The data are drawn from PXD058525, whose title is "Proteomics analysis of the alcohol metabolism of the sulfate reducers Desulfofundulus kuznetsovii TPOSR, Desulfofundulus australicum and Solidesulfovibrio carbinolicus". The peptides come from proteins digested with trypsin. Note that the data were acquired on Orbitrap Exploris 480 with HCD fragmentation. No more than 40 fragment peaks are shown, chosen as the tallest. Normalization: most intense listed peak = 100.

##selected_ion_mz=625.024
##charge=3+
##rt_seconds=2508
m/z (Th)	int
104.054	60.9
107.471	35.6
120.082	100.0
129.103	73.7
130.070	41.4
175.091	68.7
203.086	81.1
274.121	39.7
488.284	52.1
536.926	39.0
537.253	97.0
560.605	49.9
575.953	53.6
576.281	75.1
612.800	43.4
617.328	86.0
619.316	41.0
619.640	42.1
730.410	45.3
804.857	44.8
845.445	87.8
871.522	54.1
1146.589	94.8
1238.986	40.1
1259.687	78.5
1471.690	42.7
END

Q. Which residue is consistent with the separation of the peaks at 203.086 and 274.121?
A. Between the peaks lies a gap of 71.035, matching alanine (A), for which the residue mass is 71.037.

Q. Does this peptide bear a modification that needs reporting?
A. None to report.

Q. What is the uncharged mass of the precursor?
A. The value is 1872.050 Da, the product of (m/z − 1.00728) and 3.

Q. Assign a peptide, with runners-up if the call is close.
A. MAAVLKLSLTDIEDVVR (99%)

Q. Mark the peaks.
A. {"y4": 488.28, "y5": 617.33, "y6": 730.41, "y7": 845.45, "y10": 1146.59, "y11": 1259.69, "y16^2": 871.52, "b2": 203.09, "b3": 274.12, "a2": 175.09, "immonium M": 104.05}

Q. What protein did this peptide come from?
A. Malonyl CoA-acyl carrier protein transacylase (C3Y92_11225, A0A4P6I1T6, Solidesulfovibrio carbinolicus), residues 134 to 150.

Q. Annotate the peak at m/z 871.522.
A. At m/z 871.522: y16^2, corresponding to the last 16 residues (AAVLKLSLTDIEDVVR), charge 2+.

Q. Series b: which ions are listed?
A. b2 and b3.